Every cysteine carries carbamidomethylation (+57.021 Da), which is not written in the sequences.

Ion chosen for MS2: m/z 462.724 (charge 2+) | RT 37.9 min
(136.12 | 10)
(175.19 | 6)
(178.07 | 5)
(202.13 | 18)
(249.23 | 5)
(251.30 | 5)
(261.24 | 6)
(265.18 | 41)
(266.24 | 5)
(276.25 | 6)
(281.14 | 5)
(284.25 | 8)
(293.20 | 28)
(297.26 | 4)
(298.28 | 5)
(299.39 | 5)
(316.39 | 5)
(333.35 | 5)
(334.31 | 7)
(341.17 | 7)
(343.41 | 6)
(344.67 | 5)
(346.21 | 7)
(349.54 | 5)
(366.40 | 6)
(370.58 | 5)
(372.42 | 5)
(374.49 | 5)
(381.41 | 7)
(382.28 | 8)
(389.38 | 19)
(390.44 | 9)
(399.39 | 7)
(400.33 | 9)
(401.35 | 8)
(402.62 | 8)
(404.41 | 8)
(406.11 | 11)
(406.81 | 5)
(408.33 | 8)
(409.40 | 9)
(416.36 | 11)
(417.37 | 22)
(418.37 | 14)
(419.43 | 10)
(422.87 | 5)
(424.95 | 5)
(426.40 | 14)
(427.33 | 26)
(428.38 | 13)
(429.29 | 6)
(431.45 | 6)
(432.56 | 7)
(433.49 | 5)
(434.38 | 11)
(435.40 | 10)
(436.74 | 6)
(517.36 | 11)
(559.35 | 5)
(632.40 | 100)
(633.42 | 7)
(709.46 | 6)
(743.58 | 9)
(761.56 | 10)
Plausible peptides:
1) YEDQTLR (prob. 95%)
Modified residues: none | Explained intensity: 35%
Fragment annotation: y1 at 175.19; a2 at 265.18; b2 at 293.20; y3 at 389.38; b3 at 408.33; y4 at 517.36; y5 at 632.40; y5 M+1 at 633.42; y6 at 761.56

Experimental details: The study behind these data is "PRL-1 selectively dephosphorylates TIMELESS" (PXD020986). Taxonomy: Drosophila melanogaster. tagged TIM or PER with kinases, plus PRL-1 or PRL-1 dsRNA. Conditions of this sample: strain: S2; material: cells, immunoprecipitated gel band. Protease used: trypsin. Spectra were acquired by CID fragmentation; the instrument was LTQ Orbitrap Elite. Fragments were measured at unit resolution, so match them within 0.5 m/z.